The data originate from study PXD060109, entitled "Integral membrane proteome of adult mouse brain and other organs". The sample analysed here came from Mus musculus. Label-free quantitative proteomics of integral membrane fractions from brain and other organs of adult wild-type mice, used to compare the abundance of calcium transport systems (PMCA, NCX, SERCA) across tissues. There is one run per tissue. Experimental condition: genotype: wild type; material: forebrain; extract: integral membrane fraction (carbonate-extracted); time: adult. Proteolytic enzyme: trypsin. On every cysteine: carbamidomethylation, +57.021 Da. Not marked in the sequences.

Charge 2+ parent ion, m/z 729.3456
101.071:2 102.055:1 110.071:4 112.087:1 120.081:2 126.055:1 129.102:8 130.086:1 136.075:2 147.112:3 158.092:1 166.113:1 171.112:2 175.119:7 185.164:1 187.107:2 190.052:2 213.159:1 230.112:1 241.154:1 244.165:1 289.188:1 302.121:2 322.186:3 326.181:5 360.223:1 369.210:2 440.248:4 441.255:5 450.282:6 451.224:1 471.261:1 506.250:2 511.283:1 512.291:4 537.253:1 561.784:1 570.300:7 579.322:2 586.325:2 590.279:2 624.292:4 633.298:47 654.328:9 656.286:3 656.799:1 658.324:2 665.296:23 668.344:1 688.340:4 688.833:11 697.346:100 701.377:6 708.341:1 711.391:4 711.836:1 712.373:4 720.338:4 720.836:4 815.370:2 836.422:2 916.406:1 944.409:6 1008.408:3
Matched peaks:
m/z 147.112: y1 +K
m/z 450.282: y3 +FR
m/z 579.322: y4 +E
m/z 836.422: y6 +QE
m/z 570.300: y8^2 +FR
m/z 190.052: b1 +[Acetyl]-M[Oxidation]
m/z 1008.408: b7
m/z 656.286: b9^2 +FR
m/z 129.102: y1-H2O
m/z 130.086: y1-NH3
m/z 561.784: y8-NH3^2
m/z 815.370: b6-CH4SO
m/z 944.409: b7-CH4SO
m/z 697.346: prec-CH4SO^2
m/z 720.338: prec-H2O^2
m/z 720.836: prec-NH3^2
m/z 101.071: imm. Q
m/z 102.055: imm. E
m/z 112.087: imm. R-NH3
m/z 120.081: imm. F
Top hit: [Acetyl]-M[Oxidation]EFRQEEFRK
Confidence: strong, 90%
Precursor neutral mass: 1456.677 Da
Order taken from the database: F3-R4, Q5-E6, F8-R9